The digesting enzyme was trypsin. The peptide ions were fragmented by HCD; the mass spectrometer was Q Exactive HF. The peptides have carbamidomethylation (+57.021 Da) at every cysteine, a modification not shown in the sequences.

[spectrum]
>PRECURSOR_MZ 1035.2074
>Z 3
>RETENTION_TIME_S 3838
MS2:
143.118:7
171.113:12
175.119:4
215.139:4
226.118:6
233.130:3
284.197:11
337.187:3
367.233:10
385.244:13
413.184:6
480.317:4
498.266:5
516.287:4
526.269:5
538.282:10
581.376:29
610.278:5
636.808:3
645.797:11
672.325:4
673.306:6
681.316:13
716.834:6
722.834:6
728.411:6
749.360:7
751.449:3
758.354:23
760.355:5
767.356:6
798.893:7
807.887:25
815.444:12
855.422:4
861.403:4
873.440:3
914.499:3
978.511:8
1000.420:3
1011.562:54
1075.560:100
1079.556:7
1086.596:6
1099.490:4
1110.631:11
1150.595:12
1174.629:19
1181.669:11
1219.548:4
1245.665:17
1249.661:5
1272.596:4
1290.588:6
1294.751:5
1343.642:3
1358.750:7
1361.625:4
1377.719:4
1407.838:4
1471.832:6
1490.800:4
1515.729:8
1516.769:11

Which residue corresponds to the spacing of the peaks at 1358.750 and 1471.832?
The residue mass of leucine or isoleucine (L/I) is 113.084, which matches the gap of 113.082.

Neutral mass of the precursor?
Applying (m/z − 1.00728) × 3 yields 3102.600 Da.

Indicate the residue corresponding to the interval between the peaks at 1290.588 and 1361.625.
The difference is 71.037, which corresponds to alanine (A), residue mass 71.037.

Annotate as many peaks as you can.
175.119: y1
581.376: y5
728.411: y6
815.444: y7
978.511: y8
1075.560: y9
538.282: y9++
1174.629: y10
1245.665: y11
1358.750: y12
1471.832: y13
171.113: b2
284.197: b3
385.244: b4
516.287: b5
760.355: b7
861.403: b8
1219.548: b12
1290.588: b13
1361.625: b14
751.449: y7-CH4SO
1011.562: y9-CH4SO
1110.631: y10-CH4SO
1181.669: y11-CH4SO
1294.751: y12-CH4SO
1407.838: y13-CH4SO
367.233: b4-H2O
143.118: a2
215.139: int LT

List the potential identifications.
AVLTMDETGTEAAAATVLLAVPYSM(ox)PPIVR
Conf.: 99%

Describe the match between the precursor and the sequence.
Calculated m/z: 1035.2066; error: +0.7 ppm.